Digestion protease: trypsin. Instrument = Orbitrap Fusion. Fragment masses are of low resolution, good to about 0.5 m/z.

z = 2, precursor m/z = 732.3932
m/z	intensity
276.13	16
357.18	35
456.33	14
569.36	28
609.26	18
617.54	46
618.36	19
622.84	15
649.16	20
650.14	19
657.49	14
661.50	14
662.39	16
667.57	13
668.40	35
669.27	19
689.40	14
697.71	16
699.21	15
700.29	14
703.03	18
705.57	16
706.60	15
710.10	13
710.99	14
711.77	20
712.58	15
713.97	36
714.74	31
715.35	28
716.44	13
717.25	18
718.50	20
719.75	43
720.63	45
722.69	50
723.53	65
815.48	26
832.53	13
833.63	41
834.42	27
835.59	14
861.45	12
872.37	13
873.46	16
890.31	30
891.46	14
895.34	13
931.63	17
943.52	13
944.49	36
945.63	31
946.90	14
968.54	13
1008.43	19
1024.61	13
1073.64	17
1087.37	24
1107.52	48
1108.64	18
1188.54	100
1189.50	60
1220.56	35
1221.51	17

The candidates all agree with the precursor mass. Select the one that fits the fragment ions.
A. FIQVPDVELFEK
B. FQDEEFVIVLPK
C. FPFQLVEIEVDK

The answer is B, FQDEEFVIVLPK.

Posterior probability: 99%
Fragment annotation:
  357.18 y3
  456.33 y4
  569.36 y5
  668.40 y6
  815.48 y7
  944.49 y8
  1073.64 y9
  1188.54 y10
  276.13 b2
  649.16 b5
  895.34 b7
  1008.43 b8
  1107.52 b9
  1220.56 b10
  723.53 precursor-H2O²⁺
  669.27 y6 M+1
  1108.64 b9 M+1
  1189.50 y10 M+1
  1221.51 b10 M+1